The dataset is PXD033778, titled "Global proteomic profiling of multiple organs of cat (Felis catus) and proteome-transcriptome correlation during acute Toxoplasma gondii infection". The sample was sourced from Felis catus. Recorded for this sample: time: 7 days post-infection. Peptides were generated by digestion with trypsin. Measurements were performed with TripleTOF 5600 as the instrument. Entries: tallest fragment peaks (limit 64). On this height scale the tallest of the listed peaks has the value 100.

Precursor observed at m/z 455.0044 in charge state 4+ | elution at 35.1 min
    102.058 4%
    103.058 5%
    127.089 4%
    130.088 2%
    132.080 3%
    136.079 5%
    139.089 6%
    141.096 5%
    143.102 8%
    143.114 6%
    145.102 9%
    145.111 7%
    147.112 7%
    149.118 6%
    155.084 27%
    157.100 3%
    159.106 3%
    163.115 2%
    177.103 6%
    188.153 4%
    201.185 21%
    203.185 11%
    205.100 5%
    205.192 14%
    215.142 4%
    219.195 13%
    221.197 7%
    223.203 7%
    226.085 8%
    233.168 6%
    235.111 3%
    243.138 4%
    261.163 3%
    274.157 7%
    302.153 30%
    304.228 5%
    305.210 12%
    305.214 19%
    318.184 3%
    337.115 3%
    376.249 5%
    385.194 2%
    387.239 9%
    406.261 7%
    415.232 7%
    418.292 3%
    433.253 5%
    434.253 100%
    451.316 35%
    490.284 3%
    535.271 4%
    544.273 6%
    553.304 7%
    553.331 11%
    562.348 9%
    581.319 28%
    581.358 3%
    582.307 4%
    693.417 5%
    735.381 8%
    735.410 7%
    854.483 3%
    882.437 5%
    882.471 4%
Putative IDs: {"(+304.21)-EFPGFLENQK(+304.21)": "99%"}
Molecular formula: C70[13C]14H129N19[15N]2O23; Calculated mass: 1815.9981 Da; Precursor mass error: -5.3 ppm; Intensity explained: 38%; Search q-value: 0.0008; Order not shown by the fragments: P3-F5, L6-E7, N8-Q9
Peak annotations:
305.21  intact tag
406.26  a1
415.23  internal PGFL
434.25  b1
451.32  y1
544.27  internal PGFLE
553.33  a2
562.35  y2-NH3
581.32  b2
693.42  y3
882.47  b5